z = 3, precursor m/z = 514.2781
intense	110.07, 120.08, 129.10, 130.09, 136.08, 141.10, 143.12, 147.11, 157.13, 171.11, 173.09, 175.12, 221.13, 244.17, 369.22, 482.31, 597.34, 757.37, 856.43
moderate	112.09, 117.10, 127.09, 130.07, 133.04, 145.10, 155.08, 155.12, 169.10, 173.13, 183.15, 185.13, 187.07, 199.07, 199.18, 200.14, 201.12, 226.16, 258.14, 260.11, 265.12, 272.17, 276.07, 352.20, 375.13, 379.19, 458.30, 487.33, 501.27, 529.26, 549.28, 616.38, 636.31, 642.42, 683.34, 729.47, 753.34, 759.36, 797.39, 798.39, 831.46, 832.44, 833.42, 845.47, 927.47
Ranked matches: {"KEAEAPGSEAITLPK": "90%"}
PTMs: none
Molecular formula: C67H113N17O24
Calculated monoisotopic mass: 1539.8144 Da
Precursor mass error: -1.3 ppm
Cleavages seen: 7 of 14
Observed mass: 1539.812 Da
Residues whose order the peaks leave open: K1-E2, A3-A5, P6-G7, S8-E9, A10-I11, T12-L13
Peaks accounted for: 147.11 y_1, 244.17 y_2, 458.30 y_4, 642.42 y_6, 258.14 b_2, 529.26 b_5, 683.34 b_7, 129.10 y_1-H2O, 130.09 y_1-NH3, 226.16 y_2-H2O, 753.34 b_8-NH3, 501.27 a_5

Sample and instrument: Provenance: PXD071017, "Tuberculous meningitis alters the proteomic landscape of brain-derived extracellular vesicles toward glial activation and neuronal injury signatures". Sample species: Oryctolagus cuniculus. Sample details: material: brain-derived extracellular vesicles. Digestion enzyme: trypsin. Instrument: Orbitrap Exploris 240.